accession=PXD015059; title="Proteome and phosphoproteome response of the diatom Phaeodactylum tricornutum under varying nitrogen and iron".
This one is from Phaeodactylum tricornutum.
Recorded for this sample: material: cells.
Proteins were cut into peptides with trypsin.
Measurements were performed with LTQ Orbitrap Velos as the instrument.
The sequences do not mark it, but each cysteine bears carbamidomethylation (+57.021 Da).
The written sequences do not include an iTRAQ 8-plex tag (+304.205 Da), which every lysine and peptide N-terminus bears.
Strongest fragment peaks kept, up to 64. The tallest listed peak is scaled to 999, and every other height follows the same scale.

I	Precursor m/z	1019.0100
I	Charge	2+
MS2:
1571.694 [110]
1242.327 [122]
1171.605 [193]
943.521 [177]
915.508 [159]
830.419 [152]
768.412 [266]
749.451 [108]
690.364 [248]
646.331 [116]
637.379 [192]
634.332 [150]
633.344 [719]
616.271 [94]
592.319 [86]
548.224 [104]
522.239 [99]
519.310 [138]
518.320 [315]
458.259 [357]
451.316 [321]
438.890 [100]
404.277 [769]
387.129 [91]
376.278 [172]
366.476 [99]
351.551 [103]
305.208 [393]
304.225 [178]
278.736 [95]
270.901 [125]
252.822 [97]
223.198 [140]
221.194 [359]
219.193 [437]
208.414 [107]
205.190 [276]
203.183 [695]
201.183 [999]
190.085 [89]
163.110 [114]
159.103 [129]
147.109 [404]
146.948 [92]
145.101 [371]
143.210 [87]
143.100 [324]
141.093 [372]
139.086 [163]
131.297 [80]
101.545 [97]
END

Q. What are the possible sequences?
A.
* VNDGAS[+79.9663]LLDMGEK [99%]

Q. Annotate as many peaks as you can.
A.
- cleaved tag, 305.208
- a1, 376.278
- b1, 404.277
- y1, 451.316
- b2, 518.320
- b3, 633.344
- y3, 637.379
- b4, 690.364
- y4, 768.412
- b6-H3PO4, 830.419
- b9-H3PO4, 1171.605

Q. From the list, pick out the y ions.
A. y1, y3 and y4.

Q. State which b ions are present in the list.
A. b1, b2, b3 and b4.

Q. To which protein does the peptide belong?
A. Uncharacterized protein (PTTT1_LOCUS11819, A0A8J9S1M2), residues 533 to 545.

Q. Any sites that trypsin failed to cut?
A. None present.